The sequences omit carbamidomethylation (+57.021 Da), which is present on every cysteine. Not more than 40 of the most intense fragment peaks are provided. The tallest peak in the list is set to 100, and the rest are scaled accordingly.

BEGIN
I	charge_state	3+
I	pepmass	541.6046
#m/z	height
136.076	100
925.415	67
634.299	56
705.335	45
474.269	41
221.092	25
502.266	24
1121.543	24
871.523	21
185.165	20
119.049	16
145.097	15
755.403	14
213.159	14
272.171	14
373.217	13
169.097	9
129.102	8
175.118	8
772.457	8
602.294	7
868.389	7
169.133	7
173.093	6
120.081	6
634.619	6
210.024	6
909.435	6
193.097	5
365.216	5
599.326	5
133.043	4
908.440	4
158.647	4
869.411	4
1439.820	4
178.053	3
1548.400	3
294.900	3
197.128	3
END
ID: YGLPAPVGYACTTPR
Chance of being right: 99%
Next best: n/a
Elemental formula: C73H111N19O21S
Error: -0.2 ppm
Explained intensity: 74%
Bonds covered: 11 of 14
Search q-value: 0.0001
Source protein: Succinate--CoA ligase [ADP-forming] subunit beta (sucC, P0A838)
Residues: 15-29
Order taken from the database: Y1-G2, L3-A5
Assigned peaks:
  136.076 immonium Y
  925.415 y8
  634.299 y5
  705.335 y6
  474.269 y4
  221.092 b2
  502.266 b5
  1121.543 y10
  755.403 b8
  272.171 y2
  373.217 y3
  169.097 PA internal
  175.118 y1
  868.389 y7
  169.133 PV-28 internal
  193.097 a2
  365.216 PAPV internal
  599.326 b6
  133.043 immonium C(cam)
  197.128 PV internal

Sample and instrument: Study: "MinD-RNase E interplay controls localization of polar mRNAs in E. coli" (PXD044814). organism=Escherichia coli. Experimental condition: strain: chi1488 (minicell-producing); material: minicells (cell poles); extract: anti-GFP pull-down of MS2-GFP-bound RNA, on-bead tryptic digest. Digestion protease: trypsin. MS used: Q Exactive Plus. Fragment peaks have been charge-reduced to 1+ wherever their charge could be determined.